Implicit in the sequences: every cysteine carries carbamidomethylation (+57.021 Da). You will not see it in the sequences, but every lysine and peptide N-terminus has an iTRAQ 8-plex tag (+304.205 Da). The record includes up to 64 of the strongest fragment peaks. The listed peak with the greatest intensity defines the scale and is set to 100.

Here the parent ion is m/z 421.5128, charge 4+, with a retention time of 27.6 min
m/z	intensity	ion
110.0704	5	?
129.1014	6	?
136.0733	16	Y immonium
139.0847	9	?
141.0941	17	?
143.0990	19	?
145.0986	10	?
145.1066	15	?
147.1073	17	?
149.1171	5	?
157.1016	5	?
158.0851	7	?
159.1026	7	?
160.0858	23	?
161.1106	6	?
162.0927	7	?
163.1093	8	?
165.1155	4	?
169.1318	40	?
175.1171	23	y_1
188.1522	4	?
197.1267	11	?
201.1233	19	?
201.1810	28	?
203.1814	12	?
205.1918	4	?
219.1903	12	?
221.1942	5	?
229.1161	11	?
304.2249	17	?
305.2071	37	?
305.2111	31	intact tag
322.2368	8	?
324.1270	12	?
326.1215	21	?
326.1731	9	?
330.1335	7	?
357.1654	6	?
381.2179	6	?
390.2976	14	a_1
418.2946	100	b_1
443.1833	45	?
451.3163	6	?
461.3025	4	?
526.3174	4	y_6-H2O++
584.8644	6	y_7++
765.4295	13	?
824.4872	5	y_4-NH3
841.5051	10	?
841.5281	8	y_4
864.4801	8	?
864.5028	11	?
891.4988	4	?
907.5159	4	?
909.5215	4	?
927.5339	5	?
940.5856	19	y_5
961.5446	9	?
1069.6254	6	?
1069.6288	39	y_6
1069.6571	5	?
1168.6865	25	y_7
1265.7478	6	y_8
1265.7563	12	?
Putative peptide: LPVEVAYKR - 99%
Calculated mass: 1682.0340 Da
Precursor mass error: -7.1 ppm
Protein: Plectin (Plec, Q9QXS1)
Protein's organism: Mus musculus
Precursor neutral mass: 1682.022 Da
Order not fixed by the main ion series: A6-K8

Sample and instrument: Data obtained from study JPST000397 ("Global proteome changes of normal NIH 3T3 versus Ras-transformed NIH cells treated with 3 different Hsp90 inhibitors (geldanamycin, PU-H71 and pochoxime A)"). Taxon: Mus musculus. Cell pellets after 24 h inhibitor or DMSO treatment; tryptic digestion, iTRAQ 8-plex labelling, peptide fractionation, LC-MS/MS on TripleTOF 5600, quantification with ProteinPilot. The proteins underwent trypsin digestion. The measurements were made on TripleTOF 5600.